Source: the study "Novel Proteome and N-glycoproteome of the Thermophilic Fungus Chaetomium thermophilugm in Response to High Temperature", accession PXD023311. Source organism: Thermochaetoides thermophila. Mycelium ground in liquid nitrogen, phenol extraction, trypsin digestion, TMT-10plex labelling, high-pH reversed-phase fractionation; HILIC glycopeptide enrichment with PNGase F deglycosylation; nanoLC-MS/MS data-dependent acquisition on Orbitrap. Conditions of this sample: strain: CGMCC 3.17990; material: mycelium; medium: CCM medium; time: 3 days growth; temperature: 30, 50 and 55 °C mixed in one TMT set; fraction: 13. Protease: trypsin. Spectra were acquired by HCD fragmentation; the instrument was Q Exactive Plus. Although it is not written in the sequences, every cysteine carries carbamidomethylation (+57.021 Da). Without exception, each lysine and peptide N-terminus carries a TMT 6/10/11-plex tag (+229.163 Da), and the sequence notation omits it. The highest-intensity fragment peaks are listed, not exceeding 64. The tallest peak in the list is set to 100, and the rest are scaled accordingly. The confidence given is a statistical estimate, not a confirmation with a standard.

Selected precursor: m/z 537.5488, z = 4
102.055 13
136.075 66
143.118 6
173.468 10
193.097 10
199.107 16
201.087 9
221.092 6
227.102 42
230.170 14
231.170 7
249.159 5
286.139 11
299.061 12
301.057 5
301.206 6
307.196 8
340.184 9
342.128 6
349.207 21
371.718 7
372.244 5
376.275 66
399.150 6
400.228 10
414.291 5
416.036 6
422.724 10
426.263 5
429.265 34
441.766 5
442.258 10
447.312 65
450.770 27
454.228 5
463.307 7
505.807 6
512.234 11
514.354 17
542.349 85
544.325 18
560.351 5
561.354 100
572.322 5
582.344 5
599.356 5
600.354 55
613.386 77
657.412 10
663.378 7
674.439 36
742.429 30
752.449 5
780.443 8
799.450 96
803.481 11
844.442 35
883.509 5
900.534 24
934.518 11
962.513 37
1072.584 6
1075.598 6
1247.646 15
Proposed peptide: AAGLAEGYLGDPELNAK, probability 99%
Modified residues: only the fixed ones
Formula: C90[13C]8H157N21[15N]2O30
Theoretical neutral mass: 2146.1676 Da
Precursor error: -0.7 ppm
Share of listed intensity explained: 79%
Bond coverage: 15 of 16
Organism: Chaetomium thermophilum
Observed mass: 2146.166 Da
Annotation:
mz,ion
376.275,y1 +K
447.312,y2 +A
561.354,y3 +N
674.439,y4 +L
803.481,y5 +E
900.534,y6 +P
450.770,y6^2
1072.584,y8 +GD
301.206,b1 +A
372.244,b2 +A
429.265,b3 +G
542.349,b4 +L
613.386,b5 +A
742.429,b6 +E
799.450,b7 +G
962.513,b8 +Y
1075.598,b9 +L
1247.646,b11 +GD
544.325,y3-NH3
657.412,y4-NH3
883.509,y6-NH3
441.766,y6-H2O^2
442.258,y6-NH3^2
514.354,a4
934.518,a8
193.097,internal GY-CO
199.107,internal PE-CO
201.087,internal AE
221.092,internal GY
227.102,internal PE
286.139,internal LGD
340.184,internal PEL
342.128,internal DPE
399.150,internal GDPE
454.228,internal PELN
102.055,imm. E
136.075,imm. Y
230.170,cleaved tag